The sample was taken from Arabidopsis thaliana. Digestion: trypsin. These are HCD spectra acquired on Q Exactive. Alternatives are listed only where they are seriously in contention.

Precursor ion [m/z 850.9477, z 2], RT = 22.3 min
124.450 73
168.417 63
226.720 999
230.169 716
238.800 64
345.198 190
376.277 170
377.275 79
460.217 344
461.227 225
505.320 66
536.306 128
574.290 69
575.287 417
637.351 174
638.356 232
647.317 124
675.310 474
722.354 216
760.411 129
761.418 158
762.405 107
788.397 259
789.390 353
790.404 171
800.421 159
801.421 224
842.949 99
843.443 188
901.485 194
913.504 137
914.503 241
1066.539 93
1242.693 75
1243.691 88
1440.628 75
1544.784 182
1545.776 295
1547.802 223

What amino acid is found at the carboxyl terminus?
Residue: lysine (K).

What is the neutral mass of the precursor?
The m/z less the proton mass (1.00728), all multiplied by 2, is 1699.881 Da.

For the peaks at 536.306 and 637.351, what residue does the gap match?
The gap is 101.045, which matches threonine (T), residue mass 101.048.

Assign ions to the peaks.
376.277 → y1 +K(+229.16)
536.306 → y2 +C(+57.02)
637.351 → y3 +T
800.421 → y4 +Y
913.504 → y5 +L
345.198 → b1 +(+229.16)-D
460.217 → b2 +D
675.310 → b4 +TN
788.397 → b5 +I
901.485 → b6 +L
647.317 → a4
760.411 → a5
230.169 → cleaved tag
377.275 → y1 iso1
461.227 → b2 iso1

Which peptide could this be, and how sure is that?
(+229.16)-DDTNILYTC(+57.02)K(+229.16) [firm]

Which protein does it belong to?
Chaperone protein dnaJ A6, chloroplastic (DJA6, Q9SJZ7), residues 342 to 351; it is shared, with other genes numbering 7.